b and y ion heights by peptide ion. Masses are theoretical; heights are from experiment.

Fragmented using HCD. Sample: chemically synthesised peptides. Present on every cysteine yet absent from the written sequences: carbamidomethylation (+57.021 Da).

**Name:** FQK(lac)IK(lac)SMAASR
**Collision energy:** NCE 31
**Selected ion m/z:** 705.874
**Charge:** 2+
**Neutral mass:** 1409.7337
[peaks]
{175.12, 20} "y1"
{262.15, 11} "y2"
{276.13, 39} "b2"
{333.19, 14} "y3"
{395.23, 1} "b5^2"
{404.23, 18} "y4"
{411.71, 1} "y7^2"
{468.25, 2} "y8^2"
{476.25, 80} "b3"
{535.27, 20} "y5"
{568.31, 9} "y9^2"
{575.30, 1} "b9^2"
{589.33, 8} "b4"
{622.30, 71} "y6"
{632.34, 3} "y10^2"
{789.45, 2} "b5"
{822.41, 100} "y7"
{876.48, 1} "b6"
{935.50, 75} "y8"
{1007.52, 1} "b7"
{1078.56, 1} "b8"
{1135.61, 82} "y9"
{1263.67, 1} "y10"
$$$$

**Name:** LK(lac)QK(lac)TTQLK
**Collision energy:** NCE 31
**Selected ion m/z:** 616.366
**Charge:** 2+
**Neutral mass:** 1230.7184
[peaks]
{147.11, 36} "y1"
{260.20, 16} "y2"
{314.21, 74} "b2"
{388.26, 5} "y3"
{442.27, 12} "b3"
{459.77, 3} "y7^2"
{486.77, 3} "b7^2"
{489.30, 20} "y4"
{559.82, 42} "y8^2"
{590.35, 40} "y5"
{642.38, 8} "b4"
{743.43, 6} "b5"
{790.47, 53} "y6"
{844.48, 1} "b6"
{918.53, 100} "y7"
{972.54, 1} "b7"
$$$$

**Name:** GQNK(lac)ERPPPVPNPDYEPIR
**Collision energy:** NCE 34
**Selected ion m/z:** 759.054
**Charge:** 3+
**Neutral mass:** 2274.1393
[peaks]
{175.12, 22} "y1"
{186.09, 8} "b2"
{288.20, 4} "y2"
{300.13, 3} "b3"
{385.26, 20} "y3"
{441.73, 6} "b7^2"
{445.22, 15} "y7^2"
{490.25, 21} "b8^2"
{500.25, 4} "b4"
{502.25, 3} "y8^2"
{514.30, 7} "y4"
{538.78, 19} "b9^2"
{550.77, 6} "y9^2"
{588.31, 6} "b10^2"
{600.31, 3} "y10^2"
{677.36, 41} "y5"
{697.36, 7} "y12^2"
{785.39, 28} "b6"
{792.39, 11} "y6"
{882.44, 5} "b7"
{888.46, 6} "y15^2"
{889.44, 100} "y7"
{988.52, 5} "y16^2"
{1003.48, 12} "y8"
{1045.54, 12} "y17^2"
{1100.54, 72} "y9"
{1175.62, 59} "b10"
{1199.61, 3} "y10"
{1296.66, 7} "y11"
{1386.71, 5} "b12"
{1490.76, 4} "y13"
$$$$

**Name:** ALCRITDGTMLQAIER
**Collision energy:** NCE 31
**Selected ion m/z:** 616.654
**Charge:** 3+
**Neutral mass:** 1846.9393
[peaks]
{175.12, 35} "y1"
{185.13, 19} "b2"
{209.13, 1} "y3^2"
{244.65, 1} "y4^2"
{304.16, 17} "y2"
{308.67, 4} "y5^2"
{345.16, 15} "b3"
{365.22, 9} "y6^2"
{417.25, 28} "y3"
{444.22, 1} "b8^2"
{488.28, 83} "y4"
{614.34, 1} "b5"
{616.34, 100} "y5"
{616.81, 1} "b11^2"
{716.36, 1} "b13^2"
{729.43, 88} "y6"
{830.42, 1} "b7"
{860.47, 31} "y7"
{961.51, 6} "y8"
$$$$

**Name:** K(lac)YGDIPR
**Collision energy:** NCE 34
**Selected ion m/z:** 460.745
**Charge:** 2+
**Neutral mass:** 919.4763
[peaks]
{175.12, 37} "y1"
{272.17, 23} "y2"
{364.19, 4} "b2"
{385.26, 64} "y3"
{421.21, 5} "b3"
{500.28, 6} "y4"
{536.24, 2} "b4"
{557.30, 100} "y5"
{720.37, 68} "y6"
$$$$

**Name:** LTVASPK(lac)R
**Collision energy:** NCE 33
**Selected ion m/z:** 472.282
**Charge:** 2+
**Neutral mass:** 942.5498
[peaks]
{175.12, 62} "y1"
{215.14, 16} "b2"
{280.16, 3} "y4^2"
{375.24, 28} "y2"
{472.29, 100} "y3"
{559.32, 2} "y4"
{630.36, 4} "y5"
{830.47, 2} "y7"
$$$$

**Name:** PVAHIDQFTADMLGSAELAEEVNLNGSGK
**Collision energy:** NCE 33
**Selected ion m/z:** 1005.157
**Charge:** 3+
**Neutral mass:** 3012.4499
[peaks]
{147.11, 10} "y1"
{197.13, 10} "b2"
{204.13, 16} "y2"
{268.17, 6} "b3"
{291.17, 6} "y3"
{348.19, 24} "y4"
{405.22, 13} "b4"
{462.23, 40} "y5"
{505.26, 13} "b9^2"
{518.31, 16} "b5"
{575.31, 19} "y6"
{598.29, 100} "b11^2"
{633.34, 14} "b6"
{663.81, 14} "b12^2"
{689.36, 47} "y7"
{720.35, 5} "b13^2"
{761.39, 16} "b7"
{788.43, 21} "y8"
{908.46, 30} "b8"
{917.47, 22} "y9"
{1009.51, 20} "b9"
{1046.51, 42} "y10"
{1080.55, 12} "b10"
{1117.55, 48} "y11"
{1195.57, 65} "b11"
{1230.63, 24} "y12"
{1326.61, 32} "b12"
{1359.68, 18} "y13"
{1439.70, 16} "b13"
{1496.72, 8} "b14"
$$$$